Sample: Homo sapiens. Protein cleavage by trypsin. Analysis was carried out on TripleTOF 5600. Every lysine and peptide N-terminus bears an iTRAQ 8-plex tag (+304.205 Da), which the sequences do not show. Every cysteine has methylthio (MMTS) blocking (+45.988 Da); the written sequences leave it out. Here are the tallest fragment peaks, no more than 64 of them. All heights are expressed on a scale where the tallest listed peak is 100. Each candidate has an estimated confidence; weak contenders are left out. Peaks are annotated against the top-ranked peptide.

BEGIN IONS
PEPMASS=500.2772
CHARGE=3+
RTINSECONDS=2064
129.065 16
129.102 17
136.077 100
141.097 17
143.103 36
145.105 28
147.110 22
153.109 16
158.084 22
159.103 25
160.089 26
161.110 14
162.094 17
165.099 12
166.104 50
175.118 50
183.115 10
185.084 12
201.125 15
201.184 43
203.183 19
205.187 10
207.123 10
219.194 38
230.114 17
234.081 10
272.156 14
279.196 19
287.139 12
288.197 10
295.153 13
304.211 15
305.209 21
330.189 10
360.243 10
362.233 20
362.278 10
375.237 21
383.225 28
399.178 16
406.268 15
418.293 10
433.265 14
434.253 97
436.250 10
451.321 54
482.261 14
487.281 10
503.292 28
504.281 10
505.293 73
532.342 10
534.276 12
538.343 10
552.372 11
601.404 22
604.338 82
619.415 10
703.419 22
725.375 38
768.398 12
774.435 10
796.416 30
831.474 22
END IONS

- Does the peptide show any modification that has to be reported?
  No, none.

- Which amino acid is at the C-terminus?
  R (arginine).

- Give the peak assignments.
  136.08 (immonium Y), 175.12 (y1+), 375.24 (y3+), 434.25 (b1+), 487.28 (b2-H2O+), 503.29 (y4+), 505.29 (b2+), 604.34 (y5+), 703.42 (y6+), 725.38 (b4+), 774.44 (y7+), 796.42 (b5+), 831.47 (y8+)

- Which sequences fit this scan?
  EAYGAVTQTVR, probability 0.99

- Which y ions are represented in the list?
  y1, y3, y4, y5, y6, y7 and y8.

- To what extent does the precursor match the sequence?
  The expected m/z is 500.2771, making the error +0.2 ppm.

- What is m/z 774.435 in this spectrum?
  That peak, m/z 774.435, is y7+: the last 7 residues (AVTQTVR), charge 1+.